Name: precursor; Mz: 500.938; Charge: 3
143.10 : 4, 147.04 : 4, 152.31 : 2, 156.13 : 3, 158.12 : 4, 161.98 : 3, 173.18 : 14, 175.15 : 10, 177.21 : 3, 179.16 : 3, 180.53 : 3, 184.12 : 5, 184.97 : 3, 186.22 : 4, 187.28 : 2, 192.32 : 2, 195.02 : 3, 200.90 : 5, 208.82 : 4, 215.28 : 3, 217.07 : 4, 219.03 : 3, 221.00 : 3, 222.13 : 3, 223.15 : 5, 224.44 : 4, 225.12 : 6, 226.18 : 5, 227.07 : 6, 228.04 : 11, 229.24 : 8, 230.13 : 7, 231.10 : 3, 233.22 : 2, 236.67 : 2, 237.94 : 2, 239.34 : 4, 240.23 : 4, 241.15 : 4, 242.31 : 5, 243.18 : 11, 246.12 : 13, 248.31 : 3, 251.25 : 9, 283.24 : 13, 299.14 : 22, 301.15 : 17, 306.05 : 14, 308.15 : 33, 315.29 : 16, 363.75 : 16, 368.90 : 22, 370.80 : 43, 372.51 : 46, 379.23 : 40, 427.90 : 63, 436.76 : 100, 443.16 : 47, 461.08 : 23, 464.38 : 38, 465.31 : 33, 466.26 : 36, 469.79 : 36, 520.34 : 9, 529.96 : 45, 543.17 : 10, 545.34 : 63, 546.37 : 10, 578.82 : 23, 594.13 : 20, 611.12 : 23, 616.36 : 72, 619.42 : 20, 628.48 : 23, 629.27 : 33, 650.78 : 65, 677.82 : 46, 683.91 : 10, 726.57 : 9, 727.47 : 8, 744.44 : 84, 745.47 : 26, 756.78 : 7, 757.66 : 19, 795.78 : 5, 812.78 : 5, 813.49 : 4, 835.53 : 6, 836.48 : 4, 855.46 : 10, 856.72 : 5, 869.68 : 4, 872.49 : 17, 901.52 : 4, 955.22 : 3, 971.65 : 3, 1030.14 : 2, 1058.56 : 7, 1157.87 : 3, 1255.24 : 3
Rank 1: KQEDQQDQLLKK
Estimated probability: 95%
Modifications: none
Calculated monoisotopic mass: 1499.7944 Da
Intensity explained: 32%
Backbone bonds with an ion: 2 of 11
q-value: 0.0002
Protein match: Uncharacterized protein YtxE (ytxE, P39064)
Residues: 86-97
Measured neutral mass: 1499.792 Da
Order not shown by the fragments: K1-Q6, D7-K11
Fragment annotation: [(147.04, "y1"), (251.25, "b4++ or y4++"), (315.29, "b5++ or y5++"), (363.75, "y6-H2O++"), (372.51, "y6++ or y9+++"), (379.23, "b6++"), (427.90, "b7-H2O++ or y7-H2O++"), (436.76, "y7++ or b7++"), (629.27, "y5 or b5"), (677.82, "b11++"), (744.44, "y6"), (745.47, "y6 iso1"), (855.46, "y7-NH3 or b7-NH3"), (872.49, "y7 or b7")]

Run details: Source species: Bacillus subtilis subsp. subtilis str. 168. Conditions of this sample: strain: 168; material: cells; medium: LB; extract: anti-FLAG affinity pull-down, in-gel tryptic digest. The peptides come from proteins digested with trypsin. Measured on Q Exactive Plus. Fragment m/z values are accurate only to about 0.5.